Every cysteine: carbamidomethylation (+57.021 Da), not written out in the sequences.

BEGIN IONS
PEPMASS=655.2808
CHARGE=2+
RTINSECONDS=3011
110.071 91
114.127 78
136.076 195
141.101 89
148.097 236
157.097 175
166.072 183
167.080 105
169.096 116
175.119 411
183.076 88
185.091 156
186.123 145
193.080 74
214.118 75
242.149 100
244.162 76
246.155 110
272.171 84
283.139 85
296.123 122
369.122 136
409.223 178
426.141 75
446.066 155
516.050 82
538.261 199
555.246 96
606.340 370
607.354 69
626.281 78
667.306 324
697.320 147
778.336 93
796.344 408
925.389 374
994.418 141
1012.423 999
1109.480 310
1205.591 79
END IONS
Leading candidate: [+42.0106]-SAPSEEEEYAR
Assignment confidence: 0.99
Lower-ranked matches: none close
Chemical formula: C54H80N14O24 | Error: +0.0 ppm | Intensity explained: 64% | Bonds covered: 9 of 10 | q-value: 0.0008 | Protein match: Protein bicaudal D homolog 2 (Bicd2, Q921C5) | Protein positions: 2-12 | Precursor neutral mass: 1308.547 Da
Ions assigned: imm Y (136.076) | internal-AP-CO (141.101) | internal-PS-CO (157.097) | internal-PS-H2O (167.080) | internal-AP (169.096) | y1 (175.119) | b2-H2O (183.076) | internal-PS (185.091) | y2 (246.155) | y3 (409.223) | y4 (538.261) | y9^2 (555.246) | y5 (667.306) | y6-H2O (778.336) | y6 (796.344) | y7 (925.389) | y8-H2O (994.418) | y8 (1012.423) | y9 (1109.480)

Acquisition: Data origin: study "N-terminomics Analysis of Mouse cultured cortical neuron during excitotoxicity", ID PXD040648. The sample was obtained from Mus musculus. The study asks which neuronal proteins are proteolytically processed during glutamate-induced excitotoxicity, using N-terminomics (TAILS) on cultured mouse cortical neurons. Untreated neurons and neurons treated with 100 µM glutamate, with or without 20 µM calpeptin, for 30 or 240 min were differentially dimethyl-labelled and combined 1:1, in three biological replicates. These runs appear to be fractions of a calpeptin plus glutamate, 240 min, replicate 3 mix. Recorded for this sample: strain: C57BL/6; material: primary cortical neurons (embryonic, 7 days in vitro); medium: neurobasal medium with B27; extract: N-terminal peptide enrichment (TAILS); fraction: fraction 1. The proteins were cleaved with trypsin. Spectra were recorded on LTQ Orbitrap using HCD fragmentation.